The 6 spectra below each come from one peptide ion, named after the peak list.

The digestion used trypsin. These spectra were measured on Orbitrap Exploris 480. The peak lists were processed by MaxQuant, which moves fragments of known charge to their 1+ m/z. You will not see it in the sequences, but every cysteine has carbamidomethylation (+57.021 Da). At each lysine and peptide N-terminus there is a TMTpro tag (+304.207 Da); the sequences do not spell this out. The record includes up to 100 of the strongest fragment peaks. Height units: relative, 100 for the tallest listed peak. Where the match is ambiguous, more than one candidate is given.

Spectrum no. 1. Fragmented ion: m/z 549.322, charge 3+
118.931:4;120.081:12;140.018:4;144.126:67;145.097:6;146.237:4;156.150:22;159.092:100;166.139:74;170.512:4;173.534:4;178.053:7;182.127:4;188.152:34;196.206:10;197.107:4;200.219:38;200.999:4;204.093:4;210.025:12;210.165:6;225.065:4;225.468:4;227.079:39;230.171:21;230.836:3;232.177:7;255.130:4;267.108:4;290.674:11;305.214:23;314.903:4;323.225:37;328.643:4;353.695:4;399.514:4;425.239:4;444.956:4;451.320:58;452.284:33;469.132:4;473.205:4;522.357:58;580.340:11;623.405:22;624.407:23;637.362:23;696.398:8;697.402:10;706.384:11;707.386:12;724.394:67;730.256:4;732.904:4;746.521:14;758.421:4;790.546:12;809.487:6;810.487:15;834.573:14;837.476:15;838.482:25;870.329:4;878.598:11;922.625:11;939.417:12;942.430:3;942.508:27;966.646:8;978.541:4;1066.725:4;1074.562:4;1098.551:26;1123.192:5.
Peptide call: FQGSLWTAK
Chance of being right: 0.99
Modifications: only the fixed ones
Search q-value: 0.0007
Ion assignments: 120.081 immonium F | 159.092 immonium W | 305.214 cleaved tag | 451.320 y1 | 452.284 b1 | 522.357 y2 | 580.340 b2 | 623.405 y3 | 637.362 b3 | 696.398 a4 | 706.384 b4-H2O | 724.394 b4 | 809.487 y4 | 837.476 b5

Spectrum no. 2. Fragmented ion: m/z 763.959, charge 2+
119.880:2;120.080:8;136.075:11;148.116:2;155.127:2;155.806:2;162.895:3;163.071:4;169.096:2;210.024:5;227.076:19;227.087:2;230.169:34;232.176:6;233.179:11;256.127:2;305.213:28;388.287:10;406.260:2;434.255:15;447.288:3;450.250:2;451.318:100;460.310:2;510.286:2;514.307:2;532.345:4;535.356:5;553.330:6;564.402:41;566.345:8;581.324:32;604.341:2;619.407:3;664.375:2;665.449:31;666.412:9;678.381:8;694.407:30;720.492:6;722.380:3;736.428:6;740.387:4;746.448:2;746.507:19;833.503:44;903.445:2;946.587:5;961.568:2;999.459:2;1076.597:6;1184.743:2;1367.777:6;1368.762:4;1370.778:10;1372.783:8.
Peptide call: EFIPAVDK
Chance of being right: 0.95
Modifications: only the fixed ones
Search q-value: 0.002
Ion assignments: 120.080 immonium F | 169.096 PA internal | 305.213 cleaved tag | 406.260 a1 | 434.255 b1 | 451.318 y1 | 553.330 a2 | 566.345 y2 | 581.324 b2 | 666.412 a3 | 694.407 b3 | 833.503 y5 | 946.587 y6 | 961.568 b6 | 1076.597 b7

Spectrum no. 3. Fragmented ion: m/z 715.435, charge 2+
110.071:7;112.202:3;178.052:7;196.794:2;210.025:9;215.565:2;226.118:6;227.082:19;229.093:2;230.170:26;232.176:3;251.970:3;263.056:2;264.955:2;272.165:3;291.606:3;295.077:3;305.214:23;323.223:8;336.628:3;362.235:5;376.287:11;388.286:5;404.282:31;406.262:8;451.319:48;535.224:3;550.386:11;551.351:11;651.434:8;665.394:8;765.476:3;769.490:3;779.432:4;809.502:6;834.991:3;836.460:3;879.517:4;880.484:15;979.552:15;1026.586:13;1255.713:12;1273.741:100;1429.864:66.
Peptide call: VFNNTVK
Chance of being right: 0.99
Modifications: only the fixed ones
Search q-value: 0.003
Ion assignments: 305.214 cleaved tag | 376.287 a1 | 404.282 b1 | 451.319 y1 | 550.386 y2 | 551.351 b2 | 651.434 y3 | 665.394 b3 | 765.476 y4 | 779.432 b4 | 879.517 y5 | 880.484 b5 | 979.552 b6 | 1026.586 y6 | 1429.864 prec

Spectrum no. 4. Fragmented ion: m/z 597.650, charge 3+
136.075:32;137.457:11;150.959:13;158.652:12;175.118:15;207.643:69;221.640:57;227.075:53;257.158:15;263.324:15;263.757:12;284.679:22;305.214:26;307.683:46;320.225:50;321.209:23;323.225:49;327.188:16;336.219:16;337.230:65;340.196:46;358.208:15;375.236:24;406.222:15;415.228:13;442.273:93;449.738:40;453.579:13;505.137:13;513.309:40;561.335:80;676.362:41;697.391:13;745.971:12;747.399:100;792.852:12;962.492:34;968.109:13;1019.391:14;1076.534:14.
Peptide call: HATTNSQADSVLSR
Chance of being right: 0.99
Modifications: only the fixed ones
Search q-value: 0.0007
Ion assignments: 175.118 y1 | 221.640 b1 2+ | 257.158 b2 2+ | 305.214 cleaved tag | 307.683 b3 2+ | 358.208 b4 2+ | 375.236 y3 | 406.222 b5-H2O 2+ | 415.228 b5 2+ | 442.273 b1 | 449.738 b6-H2O 2+ | 513.309 b2 | 561.335 y5 | 676.362 y6 | 697.391 b4-H2O | 747.399 y7 | 962.492 y9 | 1076.534 y10

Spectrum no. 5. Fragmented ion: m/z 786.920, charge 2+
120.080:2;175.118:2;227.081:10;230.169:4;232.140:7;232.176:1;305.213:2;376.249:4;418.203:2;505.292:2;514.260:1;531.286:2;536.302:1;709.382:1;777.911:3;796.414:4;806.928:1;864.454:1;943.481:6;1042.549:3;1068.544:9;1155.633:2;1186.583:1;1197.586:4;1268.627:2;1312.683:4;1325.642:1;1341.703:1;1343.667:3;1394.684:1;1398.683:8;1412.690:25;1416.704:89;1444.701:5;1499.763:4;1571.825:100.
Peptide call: AEGFSFVLGEGR
Chance of being right: 0.99
Modifications: only the fixed ones
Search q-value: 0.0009
Ion assignments: 120.080 immonium F | 175.118 y1 | 232.140 y2 | 305.213 cleaved tag | 376.249 b1 | 418.203 y4 | 505.292 b2 | 514.260 y5-NH3 | 531.286 y5 | 709.382 b4 | 777.911 prec-H2O 2+ | 796.414 b5 | 864.454 y8 | 943.481 b6 | 1042.549 b7 | 1068.544 y10 | 1155.633 b8 | 1197.586 y11 | 1341.703 b10

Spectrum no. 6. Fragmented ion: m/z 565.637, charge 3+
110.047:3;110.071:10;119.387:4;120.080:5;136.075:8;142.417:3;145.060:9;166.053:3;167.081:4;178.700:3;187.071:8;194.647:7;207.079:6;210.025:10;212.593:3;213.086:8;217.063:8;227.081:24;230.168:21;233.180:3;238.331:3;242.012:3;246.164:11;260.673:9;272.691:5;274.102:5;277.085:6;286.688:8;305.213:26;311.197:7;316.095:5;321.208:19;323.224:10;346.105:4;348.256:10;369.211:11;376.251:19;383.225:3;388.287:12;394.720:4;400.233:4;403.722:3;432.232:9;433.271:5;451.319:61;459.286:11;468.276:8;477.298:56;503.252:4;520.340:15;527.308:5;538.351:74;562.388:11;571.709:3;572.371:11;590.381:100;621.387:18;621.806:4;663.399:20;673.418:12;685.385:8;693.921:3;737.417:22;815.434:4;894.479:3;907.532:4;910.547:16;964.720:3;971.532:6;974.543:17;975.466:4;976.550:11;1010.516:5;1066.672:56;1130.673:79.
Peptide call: ATLM[+15.9949]SGEM[+15.9949]SK
Chance of being right: 0.99
Modifications: oxidation on M4 and oxidation on M8
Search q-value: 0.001
Ion assignments: 145.060 SG internal | 187.071 GE internal | 260.673 y2-H2O 2+ | 274.102 SGE internal | 277.085 EM[+15.9949] internal | 305.213 cleaved tag | 348.256 a1 | 376.251 b1 | 451.319 y1 | 459.286 b2-H2O | 477.298 b2 | 520.340 y2-H2O | 538.351 y2 | 562.388 a3 | 572.371 b3-H2O | 590.381 b3 | 621.387 y3-CH4SO | 673.418 b4-CH4SO | 685.385 y3 | 737.417 b4 | 894.479 y6-CH4SO | 1010.516 b7